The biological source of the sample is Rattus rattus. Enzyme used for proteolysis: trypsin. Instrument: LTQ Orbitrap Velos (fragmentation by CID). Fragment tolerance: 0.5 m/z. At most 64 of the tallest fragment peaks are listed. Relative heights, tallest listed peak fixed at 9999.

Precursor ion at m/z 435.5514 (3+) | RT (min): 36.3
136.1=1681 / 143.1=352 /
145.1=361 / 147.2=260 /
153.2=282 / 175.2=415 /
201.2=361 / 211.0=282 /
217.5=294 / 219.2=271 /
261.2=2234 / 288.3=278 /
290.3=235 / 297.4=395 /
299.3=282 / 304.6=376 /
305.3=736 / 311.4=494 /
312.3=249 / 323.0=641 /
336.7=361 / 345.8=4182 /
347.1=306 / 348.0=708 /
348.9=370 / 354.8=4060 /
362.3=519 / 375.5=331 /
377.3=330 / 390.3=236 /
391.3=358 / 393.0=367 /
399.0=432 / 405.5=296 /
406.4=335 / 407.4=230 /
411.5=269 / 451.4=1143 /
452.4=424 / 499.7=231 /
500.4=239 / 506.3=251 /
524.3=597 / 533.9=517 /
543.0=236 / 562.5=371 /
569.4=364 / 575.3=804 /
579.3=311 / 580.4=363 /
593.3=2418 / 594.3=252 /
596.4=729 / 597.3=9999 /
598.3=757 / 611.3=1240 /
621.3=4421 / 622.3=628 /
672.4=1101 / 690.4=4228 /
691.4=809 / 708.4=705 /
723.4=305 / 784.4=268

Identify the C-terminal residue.
Arginine (R)

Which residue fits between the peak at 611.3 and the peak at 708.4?
The spacing of 97.1 matches proline (P), whose residue mass is 97.1.

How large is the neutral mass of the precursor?
The calculation (m/z − 1.00728) × 3 returns 1303.632 Da.

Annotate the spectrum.
y1 175.2
y2 290.3
y4 524.3
y5 611.3
y6 708.4
y6(2+) 354.8
b2 597.3
y5-18 593.3
y6-18(2+) 345.8
immonium Y 136.1
y5-18 isotope 594.3
b2 isotope 598.3

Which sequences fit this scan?
[+304.2054]-EYPSSFDR
Confidence in the match: near certain, 99%

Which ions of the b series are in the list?
b2.